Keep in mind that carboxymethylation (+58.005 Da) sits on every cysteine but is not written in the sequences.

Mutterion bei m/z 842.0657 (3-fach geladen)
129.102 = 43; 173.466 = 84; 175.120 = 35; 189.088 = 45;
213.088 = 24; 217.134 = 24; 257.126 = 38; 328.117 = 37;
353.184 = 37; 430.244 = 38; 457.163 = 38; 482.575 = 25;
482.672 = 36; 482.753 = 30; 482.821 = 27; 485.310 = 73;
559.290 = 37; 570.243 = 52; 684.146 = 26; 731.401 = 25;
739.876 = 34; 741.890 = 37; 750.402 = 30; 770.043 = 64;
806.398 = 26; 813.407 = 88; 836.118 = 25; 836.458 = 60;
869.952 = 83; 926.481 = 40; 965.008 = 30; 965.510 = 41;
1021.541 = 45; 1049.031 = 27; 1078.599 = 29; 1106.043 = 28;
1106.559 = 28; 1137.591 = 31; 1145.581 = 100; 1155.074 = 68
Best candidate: SEPDDELLFDFLNSSQKEPTGR [probable, 90%]
Formula: C109H166N28O41 | Precursor mass error: -0.5 ppm | Intensity explained: 39% | Backbone bonds with an ion: 8 of 21 | Protein match: Golgin subfamily A member 5 (GOLGA5, Q8TBA6) | Residues: 116-137 | Protein's organism: Homo sapiens | Precursor neutral mass: 2523.175 Da | Order not shown by the fragments: S1-P3, D4-E6, D10-K17, P19-G21
Explained peaks: 175.120 y1 +R | 430.244 y4 +PTG | 559.290 y5 +E | 739.876 y13^2 | 813.407 y14^2 +F | 869.952 y15^2 +L | 926.481 y16^2 +L | 1106.043 y19^2 +DDE | 1145.581 y20-H2O^2 | 189.088 a2 | 328.117 internal PDD | 457.163 internal EPDD | 570.243 internal PDDEL

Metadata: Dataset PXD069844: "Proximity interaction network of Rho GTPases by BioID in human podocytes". The sample was obtained from Homo sapiens. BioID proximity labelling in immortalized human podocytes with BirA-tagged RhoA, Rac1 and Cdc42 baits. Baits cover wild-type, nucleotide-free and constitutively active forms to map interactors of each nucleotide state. Digestion was done with trypsin. The instrument in this experiment was Orbitrap Fusion.